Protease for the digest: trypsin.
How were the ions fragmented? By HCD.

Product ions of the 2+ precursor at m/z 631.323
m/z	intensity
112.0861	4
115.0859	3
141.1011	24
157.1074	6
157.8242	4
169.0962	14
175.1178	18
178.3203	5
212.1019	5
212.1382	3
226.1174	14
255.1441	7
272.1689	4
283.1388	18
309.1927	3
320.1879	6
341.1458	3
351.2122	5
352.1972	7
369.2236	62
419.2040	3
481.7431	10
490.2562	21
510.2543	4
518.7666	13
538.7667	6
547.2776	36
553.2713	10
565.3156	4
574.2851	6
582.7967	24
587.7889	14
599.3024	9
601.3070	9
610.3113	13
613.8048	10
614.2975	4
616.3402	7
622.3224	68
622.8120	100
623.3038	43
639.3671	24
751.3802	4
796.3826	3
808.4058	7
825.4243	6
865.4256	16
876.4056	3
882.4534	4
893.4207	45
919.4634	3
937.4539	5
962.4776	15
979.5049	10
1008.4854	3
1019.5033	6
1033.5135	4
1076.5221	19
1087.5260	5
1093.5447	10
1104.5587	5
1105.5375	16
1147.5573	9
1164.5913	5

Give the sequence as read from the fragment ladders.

Given a precursor m/z of 631.323 and a charge of 2+, the neutral mass equals 1260.631 Da.

y ions read from the C-terminal end; the starting point is water plus a proton (19.018):
y1 175.1178: +156.1000 = R
y2 272.1689: +97.0511 = P
y3 369.2236: +97.0547 = P
y 639.3671: +270.1435 = possibly N + R (order not shown)
y 825.4243: +186.0572 = possibly A + D, or E + G (order not shown)
y 882.4534: +57.0291 = G
y 979.5049: +97.0515 = P
y 1093.5447: +114.0398 = a gap consistent with N, or G + G
y 1164.5913: +71.0466 = A
Subtracting the last y ion from MH+: 97.05 = P

In the b series, reading runs from the N-terminus and begins at a proton (1.007):
b2 169.0962: +168.0889 = possibly A + P (order not shown)
b3 226.1174: +57.0212 = G
b4 283.1388: +57.0214 = G
b 893.4207: +610.2819 = an unresolved gap
b 1087.5260: +194.1053 = a gap consistent with P + P
Spacing between the final b ion and MH+ minus water: 156.10 = R

So far the sequence reads PAGGPG[186.0572 Da][270.1435 Da]PPR, with masses in place of the unread parts.

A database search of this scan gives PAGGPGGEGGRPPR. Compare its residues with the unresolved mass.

GE weighs 186.064, for the gap of 186.0572.
GGR weighs 270.144, for the gap of 270.1435.
Its calculated mass is 1260.632 Da, and the precursor gives 1260.631.

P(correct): 0.99
Explained peaks: 622.8120 -> p-17(2+), 622.3224 -> p-18(2+), 369.2236 -> y3, 893.4207 -> b11, 547.2776 -> y12(2+), 639.3671 -> y6, 141.1011 -> a2, 582.7967 -> y13(2+), 490.2562 -> y10(2+), 1076.5221 -> y12-17, 283.1388 -> b4, 175.1178 -> y1, 865.4256 -> y9-17, 962.4776 -> y10-17, 226.1174 -> b3, 169.0962 -> b2, 518.7666 -> y11(2+), 1093.5447 -> y12, 481.7431 -> y10-17(2+), 979.5049 -> y10, 1147.5573 -> y13-17, 808.4058 -> y8-17, 255.1441 -> y2-17, 352.1972 -> y3-17, 1019.5033 -> y11-17, 538.7667 -> y12-17(2+), 574.2851 -> y13-17(2+), 157.1074 -> y1-18, 825.4243 -> y8, 351.2122 -> y3-18, 1164.5913 -> y13, 1087.5260 -> b13, 212.1019 -> int GGP, 510.2543 -> y11-17(2+), 751.3802 -> y7-17, 882.4534 -> y9, 112.0861 -> immonium R-17, 565.3156 -> y5-17, 272.1689 -> y2, 341.1458 -> int PGGE, 419.2040 -> b6-18